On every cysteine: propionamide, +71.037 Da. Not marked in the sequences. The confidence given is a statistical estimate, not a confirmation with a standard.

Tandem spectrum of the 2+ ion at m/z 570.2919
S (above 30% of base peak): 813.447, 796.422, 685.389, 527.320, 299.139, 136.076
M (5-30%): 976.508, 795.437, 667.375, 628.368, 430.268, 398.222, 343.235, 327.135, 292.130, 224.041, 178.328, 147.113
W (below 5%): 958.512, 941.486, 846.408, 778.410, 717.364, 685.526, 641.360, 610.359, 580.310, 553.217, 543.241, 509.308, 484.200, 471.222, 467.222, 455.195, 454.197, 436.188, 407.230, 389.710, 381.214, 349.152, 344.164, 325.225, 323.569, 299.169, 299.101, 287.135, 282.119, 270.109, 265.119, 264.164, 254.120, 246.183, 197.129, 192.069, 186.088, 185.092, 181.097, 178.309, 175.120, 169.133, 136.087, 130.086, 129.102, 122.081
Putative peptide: YYQGTPSPVK
How sure: secure, 99%
Mods: none
Calculated mass: 1138.5659 Da
Error: +3.0 ppm
Matched intensity: 86%
Bonds covered: 9 of 9
Order taken from the database: none
Annotated peaks: 147.113 is y1, 246.183 is y2, 343.235 is y3, 430.268 is y4, 527.320 is y5, 264.164 is y5^2+, 628.368 is y6, 685.389 is y7, 813.447 is y8, 407.230 is y8^2+, 976.508 is y9, 327.135 is b2, 455.195 is b3, 129.102 is y1-18, 130.086 is y1-17, 325.225 is y3-18, 509.308 is y5-18, 610.359 is y6-18, 667.375 is y7-18, 795.437 is y8-18, 796.422 is y8-17, 398.222 is y8-18^2+, 958.512 is y9-18, 299.139 is a2, 169.133 is int. PV-28, 185.092 is int. PS, 186.088 is int. QG, 197.129 is int. PV, 287.135 is int. QGT, 292.130 is int. YQ, 349.152 is int. YQG, 381.214 is int. PSPV, 136.076 is immonium Y

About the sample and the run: Proteolysis: trypsin. What were the spectra measured on? Orbitrap Fusion Lumos.